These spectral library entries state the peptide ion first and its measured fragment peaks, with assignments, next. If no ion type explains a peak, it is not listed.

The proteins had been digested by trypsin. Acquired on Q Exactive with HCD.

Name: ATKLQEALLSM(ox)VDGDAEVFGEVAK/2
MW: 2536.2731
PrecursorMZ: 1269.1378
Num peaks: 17
218.150 29 y2
317.218 37 y3
503.282 64 y5
650.349 100 y6
749.418 39 y7
949.491 55 y9
1121.548 50 y11
1236.575 35 y12
1237.574 40 y12 13C
1335.643 35 y13
1482.674 24 y14
1505.707 67 y15-64
1506.718 72 y15-64 13C
1569.717 65 y15
1682.798 44 y16
1683.802 71 y16 13C
1795.879 34 y17
Posterior probability: 90%